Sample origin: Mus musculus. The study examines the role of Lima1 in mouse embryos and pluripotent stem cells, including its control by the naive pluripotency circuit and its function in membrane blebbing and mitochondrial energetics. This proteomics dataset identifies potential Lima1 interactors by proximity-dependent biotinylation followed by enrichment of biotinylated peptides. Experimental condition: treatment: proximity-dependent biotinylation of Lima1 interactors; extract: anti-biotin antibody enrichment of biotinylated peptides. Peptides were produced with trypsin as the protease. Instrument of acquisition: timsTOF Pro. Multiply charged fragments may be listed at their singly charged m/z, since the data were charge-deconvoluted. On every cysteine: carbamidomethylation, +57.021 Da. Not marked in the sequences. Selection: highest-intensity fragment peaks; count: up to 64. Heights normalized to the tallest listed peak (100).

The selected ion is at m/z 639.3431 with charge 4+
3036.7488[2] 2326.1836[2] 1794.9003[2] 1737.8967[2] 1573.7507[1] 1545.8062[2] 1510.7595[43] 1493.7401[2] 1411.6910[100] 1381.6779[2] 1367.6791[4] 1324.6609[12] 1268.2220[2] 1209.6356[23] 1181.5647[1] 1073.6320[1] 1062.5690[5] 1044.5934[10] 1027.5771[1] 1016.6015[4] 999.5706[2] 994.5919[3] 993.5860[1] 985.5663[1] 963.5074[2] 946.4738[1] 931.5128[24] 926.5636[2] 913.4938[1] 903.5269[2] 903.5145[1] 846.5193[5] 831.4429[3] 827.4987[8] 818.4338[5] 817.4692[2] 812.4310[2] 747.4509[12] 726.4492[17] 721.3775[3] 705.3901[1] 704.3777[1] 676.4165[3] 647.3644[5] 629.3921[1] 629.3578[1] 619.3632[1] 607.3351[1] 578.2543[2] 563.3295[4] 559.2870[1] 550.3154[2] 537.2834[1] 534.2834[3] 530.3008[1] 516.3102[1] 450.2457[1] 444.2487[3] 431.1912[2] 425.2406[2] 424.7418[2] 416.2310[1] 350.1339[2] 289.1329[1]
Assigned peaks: int. SDF at 350.1339, y7-NH3 2+ at 416.2310, y7 2+ at 424.7418, y7 2+ isotope at 425.2406, y4 at 444.2487, b4 at 534.2834, int. HWLL at 550.3154, b10-H2O 2+ at 563.3295, b11-NH3 2+ at 607.3351, b5-H2O at 629.3578, b5 at 647.3644, b18 3+ at 704.3777, y14 2+ at 812.4310, b7 at 817.4692, y7-NH3 at 831.4429, a8 at 903.5145, b8-H2O at 913.4938, b8 at 931.5128, y8-NH3 at 946.4738, y8 at 963.5074, a9 at 1016.6015, b9-NH3 at 1027.5771, b9 at 1044.5934, y9 at 1062.5690, y10 at 1209.6356, y11 at 1324.6609, y12 at 1411.6910, y13-NH3 at 1493.7401, y13 at 1510.7595, y15 at 1737.8967, y16 at 1794.9003, y20-H2O at 2326.1836
Top hit: LPHWLLGNLVSDFVDTFRPTAR
Match confidence: very strong
Mods: none
Molecular formula: C119H180N32O31
Precursor error: -2.3 ppm
Share of listed intensity explained: 74%
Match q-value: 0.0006
From protein: Mediator of RNA polymerase II transcription subunit 23 (Med23, Q80YQ2)
Position in protein: 196-217
Taxon: Mus musculus
Measured neutral mass: 2553.343 Da
Residues the ladder does not order: L1-W4, T16-R18, P19-R22